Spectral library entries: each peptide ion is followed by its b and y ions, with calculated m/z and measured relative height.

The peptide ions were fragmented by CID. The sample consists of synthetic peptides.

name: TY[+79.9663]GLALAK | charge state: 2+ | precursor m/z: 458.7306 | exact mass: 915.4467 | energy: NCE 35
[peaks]
572.377 100 = y6+
345.085 49 = b2+
402.271 38 = y4+
515.355 17 = y5+
815.406 17 = y7+
218.150 16 = y2+
331.234 14 = y3+
147.113 6 = y1+
586.227 6 = b5+
699.311 6 = b6+
770.348 5 = b7+
201.639 1 = y4++

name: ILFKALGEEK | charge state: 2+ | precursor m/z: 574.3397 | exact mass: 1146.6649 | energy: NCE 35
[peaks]
921.504 100 = y8+
461.256 89 = y8++
646.341 87 = y6+
517.798 47 = y9++
774.436 45 = y7+
872.524 38 = b8+
276.155 36 = y2+
462.219 28 = y4+
743.481 21 = b7+
227.175 20 = b2+
686.460 18 = b6+
1001.567 12 = b9+
502.339 11 = b4+
374.244 7 = b3+
387.721 7 = y7++
501.287 6 = b9++
1034.588 6 = y9+
405.198 3 = y3+
323.674 2 = y6++
372.244 2 = b7++
436.766 2 = b8++
343.734 1 = b6++

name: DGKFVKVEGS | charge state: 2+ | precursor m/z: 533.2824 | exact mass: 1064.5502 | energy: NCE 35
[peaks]
475.769 100 = y9++
765.414 55 = y7+
618.346 52 = y6+
519.277 30 = y5+
448.219 21 = b4+
547.287 21 = b5+
447.258 17 = y8++
452.250 16 = b8++
774.451 11 = b7+
480.761 10 = b9++
301.151 6 = b3+
903.493 6 = b8+
675.382 5 = b6+
274.147 3 = b5++
292.114 3 = y3+
391.182 3 = y4+
387.729 2 = b7++
960.515 1 = b9+

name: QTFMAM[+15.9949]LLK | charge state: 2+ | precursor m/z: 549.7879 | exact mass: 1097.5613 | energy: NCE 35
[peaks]
591.353 100 = y5+
520.316 56 = y4+
869.462 33 = y7+
722.394 31 = y6+
435.235 30 = y7++
373.281 19 = y3+
260.197 15 = y2+
230.114 9 = b2+
952.463 7 = b8+
508.222 5 = b4+
485.759 4 = y8++
970.510 4 = y8+
377.182 3 = b3+
839.379 3 = b7+
579.260 2 = b5+
726.295 1 = b6+

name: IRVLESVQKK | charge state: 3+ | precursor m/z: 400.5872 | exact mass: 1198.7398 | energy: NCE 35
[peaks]
295.187 100 = y5++
611.388 53 = b5+
589.367 40 = y5+
482.345 38 = b4+
527.324 34 = b9++
369.261 22 = b3+
698.420 21 = b6+
502.335 20 = y4+
147.113 13 = y1+
270.192 11 = b2+
251.671 10 = y4++
306.197 10 = b5++
349.713 9 = b6++
275.208 8 = y2+
543.835 8 = y9++
718.409 8 = y6+
185.134 7 = b3++
403.266 6 = y3+
359.708 4 = y6++
465.785 4 = y8++
797.488 4 = b7+
202.137 3 = y3++
241.676 3 = b4++
463.277 3 = b8++
925.547 3 = b8+
416.250 1 = y7++